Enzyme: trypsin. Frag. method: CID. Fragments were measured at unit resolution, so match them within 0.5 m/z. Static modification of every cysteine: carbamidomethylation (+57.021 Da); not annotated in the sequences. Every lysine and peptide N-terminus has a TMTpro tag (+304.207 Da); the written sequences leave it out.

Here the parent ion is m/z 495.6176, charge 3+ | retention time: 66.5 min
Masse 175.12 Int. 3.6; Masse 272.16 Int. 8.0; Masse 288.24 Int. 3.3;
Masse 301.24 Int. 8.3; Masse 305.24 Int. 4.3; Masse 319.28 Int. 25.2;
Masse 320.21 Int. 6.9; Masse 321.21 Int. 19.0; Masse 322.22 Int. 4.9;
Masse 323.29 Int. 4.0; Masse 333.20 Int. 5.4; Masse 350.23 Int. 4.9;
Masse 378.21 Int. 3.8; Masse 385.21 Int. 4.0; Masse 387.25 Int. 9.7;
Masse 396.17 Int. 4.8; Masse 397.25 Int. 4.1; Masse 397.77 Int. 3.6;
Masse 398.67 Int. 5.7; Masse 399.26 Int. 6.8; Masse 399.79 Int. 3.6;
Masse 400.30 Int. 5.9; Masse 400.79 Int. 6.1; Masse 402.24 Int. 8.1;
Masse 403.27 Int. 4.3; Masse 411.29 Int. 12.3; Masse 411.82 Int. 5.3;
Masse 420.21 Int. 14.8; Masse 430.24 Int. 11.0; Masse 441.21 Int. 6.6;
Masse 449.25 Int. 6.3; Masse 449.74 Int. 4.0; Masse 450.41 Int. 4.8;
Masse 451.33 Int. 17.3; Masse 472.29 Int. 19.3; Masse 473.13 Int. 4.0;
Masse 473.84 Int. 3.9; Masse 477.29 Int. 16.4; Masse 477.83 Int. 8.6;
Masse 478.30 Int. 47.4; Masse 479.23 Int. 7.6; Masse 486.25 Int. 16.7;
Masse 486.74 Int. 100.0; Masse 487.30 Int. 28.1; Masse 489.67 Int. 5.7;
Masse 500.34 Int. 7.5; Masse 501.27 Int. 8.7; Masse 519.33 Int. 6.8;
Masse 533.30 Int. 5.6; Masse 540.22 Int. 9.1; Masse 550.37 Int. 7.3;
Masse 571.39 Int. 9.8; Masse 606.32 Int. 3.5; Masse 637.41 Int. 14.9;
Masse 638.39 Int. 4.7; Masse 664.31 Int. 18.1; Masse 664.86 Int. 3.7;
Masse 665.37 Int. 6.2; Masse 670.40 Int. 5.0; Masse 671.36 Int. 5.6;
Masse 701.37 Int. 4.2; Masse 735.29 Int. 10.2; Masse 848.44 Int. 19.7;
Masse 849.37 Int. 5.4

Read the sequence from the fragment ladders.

Taking the precursor at m/z 495.6176 with its charge of 3+, we get a neutral mass of 1483.831 Da.

y ions, from the C-terminus, starting at water plus a proton (19.018):
y1 175.12: +156.10 = R
y2 288.24: +113.12 = L/I
y3 387.25: +99.01 = V
y4 500.34: +113.09 = L/I
y5 637.41: +137.07 = H
Remaining mass between the last y ion and MH+: 847.43 = a gap, left open

b ions, from the N-terminus, starting at a proton (1.007):
b1 420.21: +419.20 = D with the terminal +304.21
b3 664.31: +244.10 = a gap, perhaps D + E, or F + P, or L/I + M, or M(+15.99) + P
b4 735.29: +70.98 = A
b5 848.44: +113.15 = L/I

Result: D[244.10 Da]ALHLVLR, incomplete where a mass is shown. L is written for L/I.

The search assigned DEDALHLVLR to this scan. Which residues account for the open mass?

- ED: calculated 244.070, observed 244.10
Calculated mass 1483.832 Da; observed 1483.831 Da.

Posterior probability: 99%
Assigned peaks: 175.12 (y(1)) | 288.24 (y(2)) | 387.25 (y(3)) | 500.34 (y(4)) | 637.41 (y(5)) | 319.28 (y(5)++) | 411.29 (y(7)++) | 533.30 (y(9)++) | 420.21 (b(1)) | 664.31 (b(3)) | 735.29 (b(4)) | 848.44 (b(5)) | 638.39 (y(5) isotope) | 849.37 (b(5) isotope)